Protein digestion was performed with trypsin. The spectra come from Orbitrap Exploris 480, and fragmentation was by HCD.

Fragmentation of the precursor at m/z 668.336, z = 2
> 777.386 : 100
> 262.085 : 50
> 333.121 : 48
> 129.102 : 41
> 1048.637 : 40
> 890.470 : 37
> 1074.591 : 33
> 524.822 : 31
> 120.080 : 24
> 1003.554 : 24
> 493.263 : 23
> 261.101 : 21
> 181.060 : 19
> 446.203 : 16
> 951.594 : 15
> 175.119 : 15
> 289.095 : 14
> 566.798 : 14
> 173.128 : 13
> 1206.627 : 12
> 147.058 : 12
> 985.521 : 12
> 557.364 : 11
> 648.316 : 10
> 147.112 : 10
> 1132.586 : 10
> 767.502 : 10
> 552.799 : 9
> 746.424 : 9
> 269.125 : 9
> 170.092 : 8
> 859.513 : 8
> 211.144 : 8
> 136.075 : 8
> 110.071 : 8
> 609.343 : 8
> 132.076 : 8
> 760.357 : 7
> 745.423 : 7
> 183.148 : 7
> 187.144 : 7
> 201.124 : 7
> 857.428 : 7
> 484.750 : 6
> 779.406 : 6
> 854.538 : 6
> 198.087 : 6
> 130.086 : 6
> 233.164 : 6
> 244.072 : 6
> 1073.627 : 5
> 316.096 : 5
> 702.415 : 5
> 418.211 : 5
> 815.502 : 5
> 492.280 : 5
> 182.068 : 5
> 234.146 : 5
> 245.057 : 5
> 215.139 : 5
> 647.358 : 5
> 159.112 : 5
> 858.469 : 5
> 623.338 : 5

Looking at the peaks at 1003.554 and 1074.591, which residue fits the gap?
Subtraction gives 71.037, which matches the residue mass of alanine (A) (71.037).

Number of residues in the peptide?
11 residues long.

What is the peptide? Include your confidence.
{"NM[+15.9949]ALLPFTQER": "99%"}

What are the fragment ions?
imm. F (120.080); y1 (175.119); internal-LP-CO (183.148); b2-CH4SO (198.087); internal-LP (211.144); b2-H2O (244.072); b2-NH3 (245.057); b2 (262.085); b3-CH4SO (269.125); b3-NH3 (316.096); b3 (333.121); a4 (418.211); b4 (446.203); y6-NH3 (760.357); y6 (777.386); y7 (890.470); y8 (1003.554); y9 (1074.591)